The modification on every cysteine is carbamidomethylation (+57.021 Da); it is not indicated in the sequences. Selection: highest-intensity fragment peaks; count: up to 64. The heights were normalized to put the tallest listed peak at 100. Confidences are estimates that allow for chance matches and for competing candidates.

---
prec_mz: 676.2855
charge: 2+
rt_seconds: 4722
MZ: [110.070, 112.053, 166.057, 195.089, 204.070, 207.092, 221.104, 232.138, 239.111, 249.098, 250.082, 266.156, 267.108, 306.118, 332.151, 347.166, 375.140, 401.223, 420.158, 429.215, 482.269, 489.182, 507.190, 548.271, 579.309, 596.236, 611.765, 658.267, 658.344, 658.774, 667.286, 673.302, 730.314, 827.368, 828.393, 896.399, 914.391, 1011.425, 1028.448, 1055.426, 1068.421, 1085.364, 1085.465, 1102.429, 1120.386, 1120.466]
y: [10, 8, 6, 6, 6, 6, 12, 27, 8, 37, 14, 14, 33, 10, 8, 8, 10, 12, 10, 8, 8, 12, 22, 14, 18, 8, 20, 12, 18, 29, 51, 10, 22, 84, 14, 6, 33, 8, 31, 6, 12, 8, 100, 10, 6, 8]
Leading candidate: EHGNSPGYYDGR (very high)
Elemental formula: C57H78N18O21
Mass error: -1.8 ppm
Bonds covered: 9 of 11
Protein: Ribulose bisphosphate carboxylase small subunit 1A, chloroplastic (RBCS-1A, P10795)
Taxon: Arabidopsis thaliana
Residues the ladder does not order: G11-R12
Identified fragments:
y10 1085.465
y7 827.368
p-H2O++ 667.286
b2-H2O 249.098
y8 914.391
b2 267.108
y9 1028.448
y2 232.138
y6 730.314
b5-H2O 507.190
y11++ 611.765
y10-NH3 1068.421
immonium H 110.070
b3-H2O 306.118
b4-H2O 420.158
y5 673.302
b10-H2O 1102.429
a2 239.111
y3 347.166
PGYYD internal 596.236
y9-NH3 1011.425
HG internal 195.089
y8-H2O 896.399

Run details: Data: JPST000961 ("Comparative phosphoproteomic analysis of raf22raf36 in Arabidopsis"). The sample was prepared from Arabidopsis thaliana. The protease here was trypsin. Acquired on TripleTOF 5600.